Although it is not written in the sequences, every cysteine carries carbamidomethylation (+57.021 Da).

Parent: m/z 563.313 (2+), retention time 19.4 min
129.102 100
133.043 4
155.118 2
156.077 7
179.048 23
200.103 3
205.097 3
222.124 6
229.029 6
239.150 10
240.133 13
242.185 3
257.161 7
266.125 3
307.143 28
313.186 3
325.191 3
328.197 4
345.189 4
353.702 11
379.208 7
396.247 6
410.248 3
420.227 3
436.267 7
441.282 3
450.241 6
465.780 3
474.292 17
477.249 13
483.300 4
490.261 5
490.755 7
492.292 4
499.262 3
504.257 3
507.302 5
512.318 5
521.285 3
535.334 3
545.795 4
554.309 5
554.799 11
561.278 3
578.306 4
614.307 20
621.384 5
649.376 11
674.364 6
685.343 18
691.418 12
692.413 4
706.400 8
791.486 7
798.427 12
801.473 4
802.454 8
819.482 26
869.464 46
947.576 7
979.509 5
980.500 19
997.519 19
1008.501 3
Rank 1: KQALAHGLKC
Reliability: high, 99%
Modifications: only the fixed ones
Chemical formula: C48H84N16O13S
Calculated monoisotopic mass: 1124.6124 Da
Explained intensity: 67%
Backbone bonds with an ion: 9 of 9
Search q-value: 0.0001
Measured neutral mass: 1124.611 Da
Residues whose order the peaks leave open: none
Ion assignments: 133.043 (imm(C(cam))) | 179.048 (y1) | 200.103 (int(QA)) | 239.150 (b2-H2O) | 240.133 (b2-NH3) | 242.185 (int(LK)) | 257.161 (b2) | 266.125 (int(AHG)) | 307.143 (y2) | 313.186 (int(QAL)) | 325.191 (b6²⁺) | 328.197 (b3) | 345.189 (b7-NH3²⁺) | 353.702 (b7²⁺) | 379.208 (int(LAHG)) | 410.248 (b8²⁺) | 420.227 (y3) | 436.267 (int(HGLK)) | 441.282 (b4) | 465.780 (b9-NH3²⁺) | 474.292 (b9²⁺) | 477.249 (y4) | 490.755 (y9-NH3²⁺) | 499.262 (y9²⁺) | 512.318 (b5) | 554.309 (p-H2O²⁺) | 554.799 (p-NH3²⁺) | 614.307 (y5) | 621.384 (a6) | 649.376 (b6) | 685.343 (y6) | 706.400 (b7) | 791.486 (a8) | 798.427 (y7) | 801.473 (b8-H2O) | 802.454 (b8-NH3) | 819.482 (b8) | 869.464 (y8) | 947.576 (b9) | 980.500 (y9-NH3) | 997.519 (y9)

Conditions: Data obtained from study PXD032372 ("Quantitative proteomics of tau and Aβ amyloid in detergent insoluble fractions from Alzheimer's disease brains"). organism=Homo sapiens. Sample conditions: material: frontal cortex; clinical group: Alzheimer's disease. Protein cleavage by Lys-N. Which instrument and fragmentation? Orbitrap Eclipse and HCD.